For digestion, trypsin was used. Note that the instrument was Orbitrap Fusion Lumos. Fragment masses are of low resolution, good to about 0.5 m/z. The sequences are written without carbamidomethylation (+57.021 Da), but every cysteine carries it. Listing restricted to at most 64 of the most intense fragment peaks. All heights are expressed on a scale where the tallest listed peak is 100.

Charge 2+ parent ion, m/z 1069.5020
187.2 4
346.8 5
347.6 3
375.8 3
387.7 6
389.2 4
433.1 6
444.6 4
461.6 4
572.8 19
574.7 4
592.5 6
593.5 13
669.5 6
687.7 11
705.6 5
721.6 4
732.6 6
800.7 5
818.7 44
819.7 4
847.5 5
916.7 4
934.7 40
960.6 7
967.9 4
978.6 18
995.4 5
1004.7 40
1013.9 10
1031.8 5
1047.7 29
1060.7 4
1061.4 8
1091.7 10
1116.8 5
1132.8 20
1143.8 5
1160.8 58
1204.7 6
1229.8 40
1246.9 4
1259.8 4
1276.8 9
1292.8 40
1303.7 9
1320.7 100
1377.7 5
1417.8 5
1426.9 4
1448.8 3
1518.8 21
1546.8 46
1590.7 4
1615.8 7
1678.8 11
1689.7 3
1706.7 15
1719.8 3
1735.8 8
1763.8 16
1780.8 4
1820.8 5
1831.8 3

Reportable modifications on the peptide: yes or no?
No modification to report.

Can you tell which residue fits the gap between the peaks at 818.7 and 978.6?
gap=159.9; residue=cysteine (C) with carbamidomethylation; residue mass=160.0

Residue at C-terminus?
L/I, leucine or isoleucine.

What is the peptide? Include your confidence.
GFLTERDDILCPECGKDI
P(correct): 99%
Lower-ranked matches: none close

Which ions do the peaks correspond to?
ion	m/z
b11	1320.7
b10	1160.8
b13	1546.8
y7	818.7
b8	934.7
b9	1047.7
a13	1518.8
a10	1132.8
y8	978.6
b15	1763.8
b14	1706.7
b6-NH3	687.7
y9	1091.7
b11-NH3	1303.7
y8-H2O	960.6
y10	1204.7
y5	592.5
y7-H2O	800.7
b10-NH3	1143.8
y6	721.6
precursor-H2O^2+	1060.7
b2-H2O	187.2
y16^2+	967.9
b8-H2O	916.7
y13	1590.7
y14	1719.8

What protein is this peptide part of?
Four and a half LIM domains protein 2 (FHL2, A0A6J0STJ7), residues 262 to 279.

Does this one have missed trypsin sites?
missed=2; after R6 and K16.

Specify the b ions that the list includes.
b8, b9, b10, b11, b13, b14 and b15.

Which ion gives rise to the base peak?
mz=1320.7; ion=b11; description=the first 11 residues (GFLTERDDILC), charge 1+